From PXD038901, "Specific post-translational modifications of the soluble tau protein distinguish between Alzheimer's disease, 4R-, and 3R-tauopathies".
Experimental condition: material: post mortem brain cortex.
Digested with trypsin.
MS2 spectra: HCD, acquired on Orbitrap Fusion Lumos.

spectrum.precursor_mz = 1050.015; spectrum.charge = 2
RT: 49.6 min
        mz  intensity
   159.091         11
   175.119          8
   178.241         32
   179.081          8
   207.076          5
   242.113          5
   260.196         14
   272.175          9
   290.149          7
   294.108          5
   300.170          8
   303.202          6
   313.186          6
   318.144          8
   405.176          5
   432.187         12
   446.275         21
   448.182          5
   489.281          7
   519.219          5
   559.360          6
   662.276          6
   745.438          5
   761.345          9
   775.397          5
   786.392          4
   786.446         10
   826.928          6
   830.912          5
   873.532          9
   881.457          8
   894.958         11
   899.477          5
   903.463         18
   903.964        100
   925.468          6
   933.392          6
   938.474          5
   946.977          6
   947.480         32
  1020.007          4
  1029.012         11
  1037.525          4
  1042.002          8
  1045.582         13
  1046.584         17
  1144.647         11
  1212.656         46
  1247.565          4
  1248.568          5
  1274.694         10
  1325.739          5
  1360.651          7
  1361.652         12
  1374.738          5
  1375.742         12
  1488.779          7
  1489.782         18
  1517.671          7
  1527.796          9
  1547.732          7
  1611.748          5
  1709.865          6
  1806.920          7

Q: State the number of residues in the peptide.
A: It has 17 residues.

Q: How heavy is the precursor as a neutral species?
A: The neutral mass is 2098.015 Da, from (m/z − 1.00728) × 2.

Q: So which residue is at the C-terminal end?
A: Lysine, i.e. K.

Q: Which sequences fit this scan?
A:
#1 [Carbamyl]-YSPGYNTEVGDKWIWLK	0.90

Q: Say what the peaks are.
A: 159.091 = imm. W | 179.081 = a1+ | 207.076 = b1+ | 242.113 = internal SPG | 260.196 = y2+ | 294.108 = b2+ | 318.144 = internal PGY | 405.176 = internal SPGY | 432.187 = internal PGYN | 446.275 = y3+ | 448.182 = b4+ | 559.360 = y4+ | 662.276 = internal PGYNTE | 745.438 = y5+ | 873.532 = y6+ | 894.958 = y15-NH3++ | 903.463 = y15++ | 946.977 = y16++ | 1045.582 = y8+ | 1144.647 = y9+ | 1374.738 = y11+ | 1488.779 = y12+

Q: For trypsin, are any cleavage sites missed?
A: Missed cleavages: 1; C-terminal to K12.

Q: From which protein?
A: NADH dehydrogenase [ubiquinone] 1 alpha subcomplex subunit 10, mitochondrial (NDUFA10, O95299), residues 339 to 355.

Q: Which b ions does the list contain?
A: b1, b2 and b4.

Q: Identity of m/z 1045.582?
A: m/z: 1045.582 | Ion: y8+ | Description: the last 8 residues (GDKWIWLK), charge 1+